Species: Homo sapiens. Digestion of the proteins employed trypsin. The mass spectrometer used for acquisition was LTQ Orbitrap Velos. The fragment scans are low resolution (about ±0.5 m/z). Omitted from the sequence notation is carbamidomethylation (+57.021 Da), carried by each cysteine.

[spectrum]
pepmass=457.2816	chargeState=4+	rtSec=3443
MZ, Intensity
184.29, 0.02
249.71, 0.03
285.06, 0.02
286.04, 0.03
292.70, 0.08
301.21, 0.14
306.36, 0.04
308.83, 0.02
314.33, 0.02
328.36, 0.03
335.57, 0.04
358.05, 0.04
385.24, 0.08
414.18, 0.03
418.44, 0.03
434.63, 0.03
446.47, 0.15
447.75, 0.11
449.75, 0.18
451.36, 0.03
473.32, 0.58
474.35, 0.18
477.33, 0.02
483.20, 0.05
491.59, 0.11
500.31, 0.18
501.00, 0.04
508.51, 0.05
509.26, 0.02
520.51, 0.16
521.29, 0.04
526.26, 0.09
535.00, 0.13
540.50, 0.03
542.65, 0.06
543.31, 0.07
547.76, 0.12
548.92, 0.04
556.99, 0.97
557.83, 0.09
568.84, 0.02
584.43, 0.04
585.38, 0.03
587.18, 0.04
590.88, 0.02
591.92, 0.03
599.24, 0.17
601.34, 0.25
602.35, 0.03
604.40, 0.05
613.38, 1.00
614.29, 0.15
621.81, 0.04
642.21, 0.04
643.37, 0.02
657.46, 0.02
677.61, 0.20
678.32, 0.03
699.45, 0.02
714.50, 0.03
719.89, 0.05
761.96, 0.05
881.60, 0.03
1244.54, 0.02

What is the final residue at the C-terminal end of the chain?
R (arginine).

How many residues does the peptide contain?
Its length is 15 residues.

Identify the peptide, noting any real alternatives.
TRREILETLIKGLQR (confidence 99%)

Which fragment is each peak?
301.21 is y(5)^2 | 385.24 is b(6)^2 or y(10)-18^3 | 449.75 is b(7)^2 | 473.32 is y(4) | 474.35 is y(4) 13C | 500.31 is b(8)^2 | 520.51 is y(9)-18^2 | 526.26 is b(4)-17 | 543.31 is b(4) | 547.76 is b(9)-18^2 | 556.99 is b(9)^2 | 584.43 is y(5)-17 | 601.34 is y(5) | 602.35 is y(5) 13C | 613.38 is b(10)^2 | 677.61 is b(11)^2 | 714.50 is y(6)